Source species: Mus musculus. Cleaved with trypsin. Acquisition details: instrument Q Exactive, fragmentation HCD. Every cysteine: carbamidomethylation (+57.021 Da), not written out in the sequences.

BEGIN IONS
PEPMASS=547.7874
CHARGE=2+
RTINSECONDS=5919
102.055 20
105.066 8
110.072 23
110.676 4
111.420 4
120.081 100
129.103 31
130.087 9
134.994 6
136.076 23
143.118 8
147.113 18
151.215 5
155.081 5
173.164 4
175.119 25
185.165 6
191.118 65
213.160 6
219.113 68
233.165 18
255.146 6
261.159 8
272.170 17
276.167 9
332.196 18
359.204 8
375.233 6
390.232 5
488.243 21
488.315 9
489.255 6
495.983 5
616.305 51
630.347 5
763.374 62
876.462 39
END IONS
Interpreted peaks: 175.119 [y1 +R], 272.170 [y2 +P], 359.204 [y3 +S], 488.243 [y4 +E], 616.305 [y5 +Q], 763.374 [y6 +F], 876.462 [y7 +L], 219.113 [b2 +AF], 332.196 [b3 +L], 255.146 [y2-NH3], 191.118 [a2], 233.165 [int. FL-CO], 261.159 [int. FL], 102.055 [E immonium], 120.081 [F immonium]
Possible peptides: {"AFLFQESPR": "almost certain, 99%"}
Modified residues: none
Monoisotopic mass: 1093.5556 Da
Precursor mass error: +4.2 ppm
Matched intensity: 72%
Protein match: Protein kinase C-binding protein NELL2 (Nell2, Q61220)
Residues whose order the peaks leave open: A1-F2